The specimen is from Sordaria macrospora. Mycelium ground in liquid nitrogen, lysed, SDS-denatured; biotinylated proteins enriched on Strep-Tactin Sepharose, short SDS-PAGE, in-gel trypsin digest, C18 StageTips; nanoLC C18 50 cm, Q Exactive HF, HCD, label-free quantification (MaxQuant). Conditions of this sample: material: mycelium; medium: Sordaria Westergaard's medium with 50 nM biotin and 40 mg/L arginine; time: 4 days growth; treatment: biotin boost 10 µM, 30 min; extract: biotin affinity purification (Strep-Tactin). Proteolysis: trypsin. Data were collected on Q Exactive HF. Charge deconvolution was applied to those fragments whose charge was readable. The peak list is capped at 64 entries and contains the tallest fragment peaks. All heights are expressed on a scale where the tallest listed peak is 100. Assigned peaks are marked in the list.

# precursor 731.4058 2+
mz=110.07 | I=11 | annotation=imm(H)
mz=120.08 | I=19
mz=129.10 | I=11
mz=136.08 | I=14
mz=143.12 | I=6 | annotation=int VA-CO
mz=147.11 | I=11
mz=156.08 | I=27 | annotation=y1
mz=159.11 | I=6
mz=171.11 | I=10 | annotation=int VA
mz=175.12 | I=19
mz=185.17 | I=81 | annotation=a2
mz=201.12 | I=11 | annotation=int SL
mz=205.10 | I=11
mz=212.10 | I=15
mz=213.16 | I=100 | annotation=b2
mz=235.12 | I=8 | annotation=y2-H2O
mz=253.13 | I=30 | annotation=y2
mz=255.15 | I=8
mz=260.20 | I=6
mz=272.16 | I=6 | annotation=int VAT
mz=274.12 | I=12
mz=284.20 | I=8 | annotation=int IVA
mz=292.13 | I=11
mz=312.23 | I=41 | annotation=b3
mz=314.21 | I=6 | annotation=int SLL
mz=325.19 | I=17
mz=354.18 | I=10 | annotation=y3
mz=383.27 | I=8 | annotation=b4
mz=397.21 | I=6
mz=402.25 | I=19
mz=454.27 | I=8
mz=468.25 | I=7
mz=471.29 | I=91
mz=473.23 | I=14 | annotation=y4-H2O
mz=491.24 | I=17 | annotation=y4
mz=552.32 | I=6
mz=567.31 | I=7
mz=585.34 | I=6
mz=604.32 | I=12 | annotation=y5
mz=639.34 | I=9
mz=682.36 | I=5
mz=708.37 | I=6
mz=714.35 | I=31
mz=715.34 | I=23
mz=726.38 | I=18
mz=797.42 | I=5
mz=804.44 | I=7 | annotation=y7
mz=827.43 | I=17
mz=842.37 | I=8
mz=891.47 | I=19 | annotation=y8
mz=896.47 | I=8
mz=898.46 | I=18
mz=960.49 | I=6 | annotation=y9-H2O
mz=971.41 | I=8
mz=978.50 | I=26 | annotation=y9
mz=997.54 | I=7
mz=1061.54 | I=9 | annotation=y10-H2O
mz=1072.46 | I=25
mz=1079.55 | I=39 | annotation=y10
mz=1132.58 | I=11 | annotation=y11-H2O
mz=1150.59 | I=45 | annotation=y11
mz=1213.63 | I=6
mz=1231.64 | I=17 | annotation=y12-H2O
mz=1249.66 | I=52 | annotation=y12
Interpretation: VIVATSSSLLHTPH
Match confidence: very high
Chemical formula: C65H108N18O20; Matched intensity: 56%; Bond coverage: 11 of 13; Termini: one end was not made by the enzyme; Order not shown by the fragments: V1-I2, S8-L9